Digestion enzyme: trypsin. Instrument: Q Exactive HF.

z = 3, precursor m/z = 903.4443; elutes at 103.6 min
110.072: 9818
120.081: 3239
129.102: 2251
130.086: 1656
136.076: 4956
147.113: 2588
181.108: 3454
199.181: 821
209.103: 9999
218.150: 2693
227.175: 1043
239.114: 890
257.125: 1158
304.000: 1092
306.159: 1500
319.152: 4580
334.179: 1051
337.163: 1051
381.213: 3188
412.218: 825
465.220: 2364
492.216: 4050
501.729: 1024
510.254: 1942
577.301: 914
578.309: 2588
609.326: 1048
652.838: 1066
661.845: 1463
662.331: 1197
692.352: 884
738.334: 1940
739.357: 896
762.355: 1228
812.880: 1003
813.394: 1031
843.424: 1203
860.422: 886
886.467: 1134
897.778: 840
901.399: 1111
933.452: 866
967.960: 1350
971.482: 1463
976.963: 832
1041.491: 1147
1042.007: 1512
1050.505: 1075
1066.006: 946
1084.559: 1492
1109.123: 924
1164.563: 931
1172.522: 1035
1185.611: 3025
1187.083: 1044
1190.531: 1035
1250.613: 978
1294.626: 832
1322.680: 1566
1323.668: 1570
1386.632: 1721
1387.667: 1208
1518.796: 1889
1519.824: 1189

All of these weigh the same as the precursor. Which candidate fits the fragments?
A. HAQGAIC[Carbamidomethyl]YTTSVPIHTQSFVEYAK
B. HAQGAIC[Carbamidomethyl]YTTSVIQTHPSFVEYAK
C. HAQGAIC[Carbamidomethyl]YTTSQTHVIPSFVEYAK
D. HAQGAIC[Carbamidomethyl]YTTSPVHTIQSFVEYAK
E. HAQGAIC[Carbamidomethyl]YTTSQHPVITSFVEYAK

Answer: D, HAQGAIC[Carbamidomethyl]YTTSPVHTIQSFVEYAK.

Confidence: 99%
Marked peaks:
209.103 b2
110.072 immonium H
136.076 immonium Y
319.152 b3-H2O
181.108 a2
120.081 immonium F
381.213 y3
1185.611 y10
218.150 y2
147.113 y1
578.309 b6
465.220 b5
129.102 y1-H2O
510.254 y4
738.334 b7
1518.796 y13
1386.632 b13
130.086 y1-NH3
1322.680 y11
1084.559 y9
661.845 y11²⁺
971.482 y8
967.960 b18-H2O²⁺
762.355 b14²⁺
843.424 y7
257.125 internal AQG
1041.491 b19-H2O²⁺
901.399 b8
1050.505 b19²⁺
652.838 y11-H2O²⁺
334.179 internal SFV
337.163 b3
609.326 y5
1172.522 b11-H2O
1190.531 b11
501.729 b9²⁺
812.880 b15²⁺
1250.613 y22²⁺
1066.006 y18²⁺
1164.563 b21²⁺
739.357 y6-NH3
239.114 internal HT
860.422 b16-H2O²⁺
933.452 b17²⁺
897.778 parent-NH3³⁺
976.963 b18²⁺